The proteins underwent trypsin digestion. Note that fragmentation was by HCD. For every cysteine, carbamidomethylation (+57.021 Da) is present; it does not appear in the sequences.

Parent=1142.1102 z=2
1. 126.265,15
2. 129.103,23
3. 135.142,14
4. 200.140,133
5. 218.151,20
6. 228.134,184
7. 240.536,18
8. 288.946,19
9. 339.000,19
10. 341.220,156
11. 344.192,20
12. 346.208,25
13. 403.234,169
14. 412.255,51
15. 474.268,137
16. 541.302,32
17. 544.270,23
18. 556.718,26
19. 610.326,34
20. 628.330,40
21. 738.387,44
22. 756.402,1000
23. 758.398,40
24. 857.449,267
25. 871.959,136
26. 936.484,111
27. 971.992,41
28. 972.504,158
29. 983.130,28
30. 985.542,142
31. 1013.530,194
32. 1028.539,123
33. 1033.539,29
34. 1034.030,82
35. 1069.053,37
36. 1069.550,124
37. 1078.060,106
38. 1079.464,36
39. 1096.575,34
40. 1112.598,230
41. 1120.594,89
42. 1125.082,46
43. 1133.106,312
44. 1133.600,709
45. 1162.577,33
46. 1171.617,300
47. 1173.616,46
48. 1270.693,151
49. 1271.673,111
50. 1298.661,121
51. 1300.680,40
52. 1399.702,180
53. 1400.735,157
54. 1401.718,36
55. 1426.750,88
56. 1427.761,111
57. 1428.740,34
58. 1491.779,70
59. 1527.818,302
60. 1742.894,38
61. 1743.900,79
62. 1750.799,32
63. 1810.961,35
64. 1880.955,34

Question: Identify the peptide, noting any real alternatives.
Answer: NILAESQKEVGEKTPGQAGQAK
Match probability: 0.99
Lower-ranked matches: n/a

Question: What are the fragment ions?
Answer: 218.151 y2; 346.208 y3; 403.234 y4; 474.268 y5; 857.449 y9; 985.542 y10; 1171.617 y12; 1270.693 y13; 1399.702 y14; 1742.894 y17; 871.959 y17^2+; 936.484 y18^2+; 971.992 y19^2+; 1028.539 y20^2+; 228.134 b2; 341.220 b3; 412.255 b4; 541.302 b5; 628.330 b6; 756.402 b7; 1013.530 b9; 1112.598 b10; 1298.661 b12; 1426.750 b13; 1527.818 b14; 1880.955 b18; 1033.539 b20^2+; 1069.053 b21^2+; 129.103 y1-18; 1096.575 y11-18; 610.326 b6-18; 738.387 b7-18; 200.140 a2; 1133.106 precursor-18^2+; 1133.600 precursor-17^2+; 344.192 internal SQK; 1427.761 b13 iso1; 1743.900 y17 iso1

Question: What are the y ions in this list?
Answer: y2, y3, y4, y5, y9, y10, y12, y13, y14, y17, y18, y19 and y20.